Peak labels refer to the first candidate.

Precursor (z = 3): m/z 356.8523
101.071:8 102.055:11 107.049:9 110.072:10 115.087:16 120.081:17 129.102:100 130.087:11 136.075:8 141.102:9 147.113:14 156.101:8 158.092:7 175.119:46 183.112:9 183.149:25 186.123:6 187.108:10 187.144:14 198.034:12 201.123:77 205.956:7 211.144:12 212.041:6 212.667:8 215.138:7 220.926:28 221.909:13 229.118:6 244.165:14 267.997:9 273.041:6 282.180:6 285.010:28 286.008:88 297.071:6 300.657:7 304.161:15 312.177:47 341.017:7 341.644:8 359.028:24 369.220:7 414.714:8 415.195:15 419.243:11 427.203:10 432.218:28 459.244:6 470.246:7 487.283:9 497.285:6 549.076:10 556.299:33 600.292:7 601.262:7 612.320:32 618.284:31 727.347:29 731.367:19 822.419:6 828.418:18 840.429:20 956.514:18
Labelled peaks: [(110.072, "H immonium"), (158.092, "y1-NH3"), (175.119, "y1"), (201.123, "a2"), (229.118, "b2"), (312.177, "y2"), (427.203, "y3"), (612.320, "y5"), (727.347, "y6"), (822.419, "y7-H2O"), (840.429, "y7")]
Putative peptide: DILDGKDHR, probability 99%
Modified residues: none
Calculated mass: 1067.5360 Da
Precursor mass error: -0.8 ppm
Observed mass: 1067.535 Da
Order not shown by the fragments: D1-I2, G5-K6

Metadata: For digestion, trypsin was used. The software merged each recognised isotope cluster into one peak at charge 1.